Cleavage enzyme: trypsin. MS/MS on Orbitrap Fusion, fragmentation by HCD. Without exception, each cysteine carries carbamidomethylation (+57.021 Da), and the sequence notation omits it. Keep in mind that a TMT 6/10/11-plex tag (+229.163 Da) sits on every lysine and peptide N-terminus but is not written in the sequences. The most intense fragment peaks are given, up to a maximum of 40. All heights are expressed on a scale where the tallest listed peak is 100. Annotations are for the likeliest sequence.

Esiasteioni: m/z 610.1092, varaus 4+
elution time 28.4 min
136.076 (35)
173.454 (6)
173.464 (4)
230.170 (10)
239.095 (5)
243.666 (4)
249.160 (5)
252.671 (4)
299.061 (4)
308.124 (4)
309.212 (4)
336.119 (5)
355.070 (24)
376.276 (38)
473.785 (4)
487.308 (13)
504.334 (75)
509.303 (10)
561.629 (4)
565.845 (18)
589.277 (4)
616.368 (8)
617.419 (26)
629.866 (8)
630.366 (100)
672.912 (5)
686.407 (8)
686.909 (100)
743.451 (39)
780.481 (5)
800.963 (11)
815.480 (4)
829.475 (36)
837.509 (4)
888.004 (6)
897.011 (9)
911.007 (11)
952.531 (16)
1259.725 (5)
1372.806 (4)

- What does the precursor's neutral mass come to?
  (m/z − 1.00728) × 4 = 2436.408 Da.

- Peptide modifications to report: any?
  Yes, as follows: deamidation on N10.

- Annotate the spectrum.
  376.276 is y1 +K; 504.334 is y2 +Q; 252.671 is y2(2+); 617.419 is y3 +I; 309.212 is y3(2+); 780.481 is y4 +Y; 837.509 is y5 +G; 952.531 is y6 +N(deam); 473.785 is b4(2+); 509.303 is b5(2+) +A; 565.845 is b6(2+) +L; 1259.725 is b7 +E; 630.366 is b7(2+); 1372.806 is b8 +L; 686.909 is b8(2+); 743.451 is b9(2+) +I; 800.963 is b10(2+) +N(deam); 829.475 is b11(2+) +G; 911.007 is b12(2+) +Y; 487.308 is y2-NH3; 336.119 is internal-N(deam)GY; 136.076 is immonium Y; 230.170 is cleaved tag

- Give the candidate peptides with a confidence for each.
  TKEEALELIN(deam)GYIQK, probability 99%